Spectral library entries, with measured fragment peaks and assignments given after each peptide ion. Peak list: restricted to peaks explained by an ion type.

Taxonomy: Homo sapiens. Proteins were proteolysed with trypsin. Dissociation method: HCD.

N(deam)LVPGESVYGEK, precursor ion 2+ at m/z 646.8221
102.055 : 30 <imm(E)>
129.102 : 24 <y1-H2O+>
136.076 : 21 <imm(Y)>
147.113 : 35 <y1+>
155.081 : 42 <int PG>
159.077 : 20 <int GE-CO>
159.113 : 191 <int SV-CO>
169.097 : 57 <int SV-H2O>
169.134 : 89 <int VP-CO>
187.071 : 28 <int GE>
187.108 : 146 <int SV>
197.129 : 66 <int VP>
201.123 : 383 <a2+>
229.118 : 812 <b2+>
284.124 : 42 <int PGE>
300.191 : 46 <a3+>
328.187 : 107 <b3+>
474.228 : 18 <y9-H2O++>
483.232 : 639 <y9++>
496.240 : 55 <y4+>
532.767 : 107 <y10++>
580.793 : 149 <y11-NH3++>
633.287 : 22 <int PGESVY>
682.342 : 39 <y6+>
811.381 : 22 <y7+>
868.405 : 84 <y8+>
947.445 : 17 <y9-H2O+>
965.457 : 999 <y9+>
1064.526 : 35 <y10+>
1160.579 : 42 <y11-NH3+>
How sure: 99%